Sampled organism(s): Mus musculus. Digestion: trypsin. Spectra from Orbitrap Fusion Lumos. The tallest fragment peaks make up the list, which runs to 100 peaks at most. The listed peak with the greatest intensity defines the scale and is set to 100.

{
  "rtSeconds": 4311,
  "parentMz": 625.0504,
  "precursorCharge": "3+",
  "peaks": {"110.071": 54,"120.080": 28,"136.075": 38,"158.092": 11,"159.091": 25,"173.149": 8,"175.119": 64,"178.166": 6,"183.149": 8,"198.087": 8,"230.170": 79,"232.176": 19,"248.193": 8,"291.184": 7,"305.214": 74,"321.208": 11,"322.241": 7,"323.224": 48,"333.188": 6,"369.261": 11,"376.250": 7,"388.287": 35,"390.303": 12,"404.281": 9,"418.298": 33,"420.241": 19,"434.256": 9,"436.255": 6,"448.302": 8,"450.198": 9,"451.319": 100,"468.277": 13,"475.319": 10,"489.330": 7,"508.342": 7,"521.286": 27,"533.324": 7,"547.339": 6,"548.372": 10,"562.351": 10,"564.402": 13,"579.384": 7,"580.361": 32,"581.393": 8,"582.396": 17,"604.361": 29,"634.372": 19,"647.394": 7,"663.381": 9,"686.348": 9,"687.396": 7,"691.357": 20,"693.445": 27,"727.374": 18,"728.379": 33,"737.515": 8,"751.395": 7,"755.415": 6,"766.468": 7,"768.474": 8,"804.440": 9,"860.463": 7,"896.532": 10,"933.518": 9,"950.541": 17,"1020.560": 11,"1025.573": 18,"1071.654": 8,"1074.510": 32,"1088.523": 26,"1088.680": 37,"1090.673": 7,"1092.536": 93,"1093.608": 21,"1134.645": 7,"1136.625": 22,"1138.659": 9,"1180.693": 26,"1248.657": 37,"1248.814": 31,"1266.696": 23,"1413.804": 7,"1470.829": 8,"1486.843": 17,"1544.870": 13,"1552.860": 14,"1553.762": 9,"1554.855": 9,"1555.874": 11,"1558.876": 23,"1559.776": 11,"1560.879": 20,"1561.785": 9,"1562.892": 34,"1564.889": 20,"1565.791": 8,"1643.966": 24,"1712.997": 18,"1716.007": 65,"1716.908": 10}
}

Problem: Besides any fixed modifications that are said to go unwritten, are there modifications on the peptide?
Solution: Yes, the peptide carries a TMTpro tag on the N-terminus, a TMTpro tag on K1 and a TMTpro tag on K7.

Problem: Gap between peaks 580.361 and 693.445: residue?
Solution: Subtraction gives 113.084, which matches the residue mass of leucine or isoleucine (L/I) (113.084).

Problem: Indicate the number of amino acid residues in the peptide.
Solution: Length: 7 residues.

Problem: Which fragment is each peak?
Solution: y1 +K[TMTpro] 451.319; y2 +E 580.361; y3 +L 693.445; y5 +QE 950.541; y6 +W 1136.625; b1 +[TMTpro]-K[TMTpro] 737.515; b1++ 369.261; b4 +WQE 1180.693; b5++ +L 647.394; y2-H2O 562.351; y5-NH3 933.518; imm(W) 159.091; cleaved tag 305.214

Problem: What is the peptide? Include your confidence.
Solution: [TMTpro]-K[TMTpro]WQELEK[TMTpro] [probable]

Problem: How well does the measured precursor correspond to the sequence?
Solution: Error in ppm: +0.2 (calculated m/z 625.0503).

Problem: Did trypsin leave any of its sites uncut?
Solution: 1, located after K1.

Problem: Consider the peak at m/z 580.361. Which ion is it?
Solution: m/z 580.361 corresponds to y2, i.e. the last 2 residues (EK), charge 1+.